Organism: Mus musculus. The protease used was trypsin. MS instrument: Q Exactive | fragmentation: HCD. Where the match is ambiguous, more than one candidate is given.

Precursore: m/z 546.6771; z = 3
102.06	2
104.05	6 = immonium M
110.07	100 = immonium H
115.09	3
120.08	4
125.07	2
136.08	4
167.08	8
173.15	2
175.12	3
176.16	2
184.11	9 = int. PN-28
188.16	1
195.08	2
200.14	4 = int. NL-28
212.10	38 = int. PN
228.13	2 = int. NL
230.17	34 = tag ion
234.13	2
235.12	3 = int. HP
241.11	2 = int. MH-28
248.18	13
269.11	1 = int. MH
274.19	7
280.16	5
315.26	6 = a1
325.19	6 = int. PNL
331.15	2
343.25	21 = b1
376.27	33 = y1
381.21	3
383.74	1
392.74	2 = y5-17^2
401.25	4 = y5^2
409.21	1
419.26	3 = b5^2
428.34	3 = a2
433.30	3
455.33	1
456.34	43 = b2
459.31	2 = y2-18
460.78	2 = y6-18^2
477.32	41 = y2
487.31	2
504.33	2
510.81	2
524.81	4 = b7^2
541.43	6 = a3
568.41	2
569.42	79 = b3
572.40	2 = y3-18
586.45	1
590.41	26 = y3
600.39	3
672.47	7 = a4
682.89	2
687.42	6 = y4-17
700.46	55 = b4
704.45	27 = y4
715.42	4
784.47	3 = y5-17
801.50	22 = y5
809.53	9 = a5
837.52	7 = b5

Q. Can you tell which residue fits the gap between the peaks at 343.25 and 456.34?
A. It works out to 113.09, which fits leucine or isoleucine (L/I) (residue mass 113.08).

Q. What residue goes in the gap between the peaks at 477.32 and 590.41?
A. Observed difference: 113.09. Matching residue: leucine or isoleucine (L/I). Residue mass: 113.08.

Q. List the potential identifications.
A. (tmt)-LLLMHPNLTK(tmt) (prob. 99%)

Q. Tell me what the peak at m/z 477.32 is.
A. Assignment for m/z 477.32: y2, i.e. the last 2 residues (TK), charge 1+.

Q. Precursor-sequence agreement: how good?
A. That is an error of -0.6 ppm, since the calculated m/z is 546.6774.

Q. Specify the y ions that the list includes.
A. y1, y2, y3, y4 and y5.

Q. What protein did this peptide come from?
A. Transmembrane protein 214 (Tmem214, Q8BM55), residues 301 to 310.